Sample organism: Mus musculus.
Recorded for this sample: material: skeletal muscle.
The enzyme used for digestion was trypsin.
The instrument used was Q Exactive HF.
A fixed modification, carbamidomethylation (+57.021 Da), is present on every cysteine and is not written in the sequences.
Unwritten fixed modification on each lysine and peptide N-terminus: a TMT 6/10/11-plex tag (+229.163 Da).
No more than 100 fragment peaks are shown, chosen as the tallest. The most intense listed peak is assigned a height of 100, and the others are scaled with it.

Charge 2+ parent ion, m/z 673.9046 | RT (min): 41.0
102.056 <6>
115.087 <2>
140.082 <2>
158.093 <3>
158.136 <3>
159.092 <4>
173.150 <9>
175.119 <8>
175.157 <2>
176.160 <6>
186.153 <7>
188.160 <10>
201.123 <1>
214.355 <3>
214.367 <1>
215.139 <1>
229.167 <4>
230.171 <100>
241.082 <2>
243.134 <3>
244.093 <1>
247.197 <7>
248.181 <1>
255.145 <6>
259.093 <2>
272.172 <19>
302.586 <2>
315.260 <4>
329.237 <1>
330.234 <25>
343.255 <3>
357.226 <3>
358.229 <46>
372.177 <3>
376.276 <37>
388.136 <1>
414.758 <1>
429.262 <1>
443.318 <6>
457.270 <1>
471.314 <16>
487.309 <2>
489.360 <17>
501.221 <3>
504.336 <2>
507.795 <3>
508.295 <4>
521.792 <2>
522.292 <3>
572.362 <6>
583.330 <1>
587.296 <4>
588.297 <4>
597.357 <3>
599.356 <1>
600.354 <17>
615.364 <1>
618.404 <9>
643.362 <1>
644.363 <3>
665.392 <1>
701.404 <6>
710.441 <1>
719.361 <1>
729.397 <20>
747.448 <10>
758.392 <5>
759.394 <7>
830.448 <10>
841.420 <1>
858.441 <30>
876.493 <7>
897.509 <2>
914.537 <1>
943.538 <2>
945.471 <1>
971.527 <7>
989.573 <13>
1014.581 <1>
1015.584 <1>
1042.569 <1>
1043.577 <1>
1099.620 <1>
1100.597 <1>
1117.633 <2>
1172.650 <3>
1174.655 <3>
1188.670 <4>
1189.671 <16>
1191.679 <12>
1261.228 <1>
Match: QLEEEIK 50%; alternatively QIEEEIK 50%
Observed mass: 1345.795 Da
Peak labels, assuming the first: 376.276: y1, 489.360: y2, 618.404: y3, 747.448: y4, 876.493: y5, 989.573: y6, 358.229: b1, 471.314: b2, 600.354: b3, 729.397: b4, 858.441: b5, 971.527: b6, 583.330: b3-NH3, 841.420: b5-NH3, 330.234: a1, 443.318: a2, 572.362: a3, 701.404: a4, 830.448: a5, 665.392: prec-NH3^2+, 215.139: int LE-CO, 241.082: int EE-H2O, 243.134: int LE, 259.093: int EE, 372.177: int LEE, 388.136: int EEE, 501.221: int LEEE, 102.056: imm E, 230.171: cleaved tag